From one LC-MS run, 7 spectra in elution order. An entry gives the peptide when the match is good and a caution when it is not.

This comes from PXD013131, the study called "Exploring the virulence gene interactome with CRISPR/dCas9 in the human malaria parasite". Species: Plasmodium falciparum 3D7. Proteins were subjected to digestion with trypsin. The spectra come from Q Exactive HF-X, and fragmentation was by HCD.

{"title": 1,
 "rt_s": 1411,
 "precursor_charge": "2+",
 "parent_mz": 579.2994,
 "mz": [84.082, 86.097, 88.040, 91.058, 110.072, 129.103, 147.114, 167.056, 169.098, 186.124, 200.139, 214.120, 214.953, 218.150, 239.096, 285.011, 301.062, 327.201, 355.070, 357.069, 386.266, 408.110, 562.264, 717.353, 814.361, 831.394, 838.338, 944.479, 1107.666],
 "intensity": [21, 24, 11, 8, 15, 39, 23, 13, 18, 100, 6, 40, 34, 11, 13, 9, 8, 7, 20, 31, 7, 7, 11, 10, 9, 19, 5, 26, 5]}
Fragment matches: immonium K-NH3 84.08 | immonium L/I 86.10 | y1-H2O 129.10 | y1 147.11 | a2 186.12 | b2 214.12 | b3 327.20 | y6 717.35 | y7-NH3 814.36 | y7 831.39 | y8 944.48
Best hit: NVINNENNVK, high
Share of listed intensity explained: 58%
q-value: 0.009
Source protein: Uncharacterized protein (PF3D7_1025900, A0A143ZYA5)
Position in protein: 504-513
Protein's organism: Plasmodium falciparum

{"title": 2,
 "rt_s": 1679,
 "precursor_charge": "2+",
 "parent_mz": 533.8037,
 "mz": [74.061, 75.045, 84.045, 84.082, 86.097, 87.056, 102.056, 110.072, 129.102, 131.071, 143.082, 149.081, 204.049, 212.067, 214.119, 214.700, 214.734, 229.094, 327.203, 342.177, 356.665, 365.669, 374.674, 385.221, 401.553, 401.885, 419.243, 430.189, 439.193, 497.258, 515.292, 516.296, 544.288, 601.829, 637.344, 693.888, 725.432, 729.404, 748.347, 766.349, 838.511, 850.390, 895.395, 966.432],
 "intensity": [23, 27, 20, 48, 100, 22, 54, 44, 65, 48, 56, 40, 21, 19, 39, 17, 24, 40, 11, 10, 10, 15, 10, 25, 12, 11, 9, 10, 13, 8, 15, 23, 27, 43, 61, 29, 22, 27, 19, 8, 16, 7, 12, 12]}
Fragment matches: immonium T 74.06 | immonium K-NH3 84.08 | immonium L/I 86.10 | a1 87.06 | immonium H 110.07 | y1-H2O 129.10 | b2-NH3 212.07 | b2 229.09 | b3 342.18 | y3 385.22 | b4-NH3 439.19 | y6 725.43 | y7 838.51
Best hit: NNINLIHTK, low

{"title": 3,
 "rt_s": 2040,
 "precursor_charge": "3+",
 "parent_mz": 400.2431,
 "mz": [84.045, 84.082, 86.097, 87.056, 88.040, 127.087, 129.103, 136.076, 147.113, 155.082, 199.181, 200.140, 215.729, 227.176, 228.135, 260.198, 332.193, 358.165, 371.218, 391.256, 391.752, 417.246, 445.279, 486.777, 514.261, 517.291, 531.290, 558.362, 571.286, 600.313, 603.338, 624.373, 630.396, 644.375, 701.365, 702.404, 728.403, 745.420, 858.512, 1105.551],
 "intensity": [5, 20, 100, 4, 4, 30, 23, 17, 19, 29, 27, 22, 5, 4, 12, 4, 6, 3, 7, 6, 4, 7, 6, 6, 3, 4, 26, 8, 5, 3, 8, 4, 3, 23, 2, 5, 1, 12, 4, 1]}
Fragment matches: immonium Q-NH3 84.05 | immonium K-NH3 84.08 | immonium L/I 86.10 | immonium N 87.06 | immonium D 88.04 | y1-H2O 129.10 | y1 147.11 | a2 199.18 | b2 227.18 | y2 260.20 | y8 2+ 486.78 | y5 630.40 | y6-NH3 728.40 | y6 745.42 | y7 858.51
Best hit: LINLDNKQIK, high
Share of listed intensity explained: 49%
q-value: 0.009
Source protein: Ras-related protein Rab-2 (PF3D7_1231100, Q8I5A9)
Position in protein: 48-57
Protein's organism: Plasmodium falciparum

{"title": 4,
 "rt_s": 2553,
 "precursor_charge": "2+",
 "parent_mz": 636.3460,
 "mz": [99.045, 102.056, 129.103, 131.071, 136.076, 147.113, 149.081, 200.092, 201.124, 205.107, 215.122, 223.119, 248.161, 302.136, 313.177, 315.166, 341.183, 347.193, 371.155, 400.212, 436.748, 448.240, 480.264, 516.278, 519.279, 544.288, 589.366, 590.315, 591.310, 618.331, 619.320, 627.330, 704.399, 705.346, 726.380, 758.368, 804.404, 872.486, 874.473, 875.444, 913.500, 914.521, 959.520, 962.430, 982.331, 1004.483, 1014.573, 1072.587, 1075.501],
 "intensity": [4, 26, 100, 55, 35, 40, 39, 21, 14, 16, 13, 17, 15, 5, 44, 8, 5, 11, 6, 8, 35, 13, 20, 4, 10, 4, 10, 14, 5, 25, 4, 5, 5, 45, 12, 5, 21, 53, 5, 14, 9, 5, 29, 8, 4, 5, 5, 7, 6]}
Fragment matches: nothing assigned
Best hit: none found

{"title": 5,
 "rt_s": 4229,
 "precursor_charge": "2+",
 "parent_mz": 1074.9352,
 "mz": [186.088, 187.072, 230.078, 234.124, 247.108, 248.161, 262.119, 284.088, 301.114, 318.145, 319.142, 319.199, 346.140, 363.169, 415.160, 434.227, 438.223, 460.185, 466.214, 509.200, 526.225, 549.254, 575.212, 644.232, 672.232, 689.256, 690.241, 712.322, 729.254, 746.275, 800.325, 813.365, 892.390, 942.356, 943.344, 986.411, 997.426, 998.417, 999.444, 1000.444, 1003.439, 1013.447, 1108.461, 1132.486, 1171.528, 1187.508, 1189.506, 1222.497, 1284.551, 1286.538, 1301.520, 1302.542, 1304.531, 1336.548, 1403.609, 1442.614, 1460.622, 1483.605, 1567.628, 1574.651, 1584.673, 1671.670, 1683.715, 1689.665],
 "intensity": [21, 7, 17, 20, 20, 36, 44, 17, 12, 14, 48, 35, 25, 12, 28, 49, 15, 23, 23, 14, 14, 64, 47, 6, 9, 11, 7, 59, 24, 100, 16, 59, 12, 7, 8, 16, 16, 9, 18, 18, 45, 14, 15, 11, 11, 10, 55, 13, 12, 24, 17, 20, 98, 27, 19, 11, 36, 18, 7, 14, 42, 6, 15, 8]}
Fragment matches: nothing assigned
Best hit: unknown

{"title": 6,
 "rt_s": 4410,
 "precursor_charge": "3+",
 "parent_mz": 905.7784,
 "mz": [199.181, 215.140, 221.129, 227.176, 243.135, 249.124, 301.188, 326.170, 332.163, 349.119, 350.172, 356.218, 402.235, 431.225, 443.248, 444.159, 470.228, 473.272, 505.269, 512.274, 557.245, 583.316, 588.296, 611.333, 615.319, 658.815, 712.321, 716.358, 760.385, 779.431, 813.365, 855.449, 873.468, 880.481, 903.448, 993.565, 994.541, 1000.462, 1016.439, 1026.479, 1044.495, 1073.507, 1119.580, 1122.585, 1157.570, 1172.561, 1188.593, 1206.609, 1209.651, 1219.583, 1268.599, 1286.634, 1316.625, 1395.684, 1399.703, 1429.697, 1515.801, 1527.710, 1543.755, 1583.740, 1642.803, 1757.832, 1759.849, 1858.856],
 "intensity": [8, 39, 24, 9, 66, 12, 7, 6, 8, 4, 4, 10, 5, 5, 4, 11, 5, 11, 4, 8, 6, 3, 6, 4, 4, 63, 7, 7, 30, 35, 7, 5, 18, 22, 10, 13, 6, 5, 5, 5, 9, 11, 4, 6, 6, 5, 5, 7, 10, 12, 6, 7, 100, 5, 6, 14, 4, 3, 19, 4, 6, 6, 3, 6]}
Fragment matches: nothing assigned
Best hit: unassigned

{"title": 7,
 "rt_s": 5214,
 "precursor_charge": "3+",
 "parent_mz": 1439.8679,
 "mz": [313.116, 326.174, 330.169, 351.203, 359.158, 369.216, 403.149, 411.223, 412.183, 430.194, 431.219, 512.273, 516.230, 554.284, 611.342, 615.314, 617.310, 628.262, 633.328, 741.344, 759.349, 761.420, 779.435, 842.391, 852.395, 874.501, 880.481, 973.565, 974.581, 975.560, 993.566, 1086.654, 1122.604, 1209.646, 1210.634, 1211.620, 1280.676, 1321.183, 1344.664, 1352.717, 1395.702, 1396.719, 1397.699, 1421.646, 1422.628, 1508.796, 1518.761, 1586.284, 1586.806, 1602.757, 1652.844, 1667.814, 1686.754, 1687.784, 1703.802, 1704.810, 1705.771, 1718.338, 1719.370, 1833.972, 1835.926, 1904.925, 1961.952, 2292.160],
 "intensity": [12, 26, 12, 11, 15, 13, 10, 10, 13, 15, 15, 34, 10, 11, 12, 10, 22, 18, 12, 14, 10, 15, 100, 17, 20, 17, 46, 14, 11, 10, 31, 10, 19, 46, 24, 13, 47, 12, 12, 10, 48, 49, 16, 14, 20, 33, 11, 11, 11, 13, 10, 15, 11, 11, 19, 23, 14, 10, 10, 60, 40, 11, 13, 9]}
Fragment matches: nothing assigned
Best hit: no peptide assigned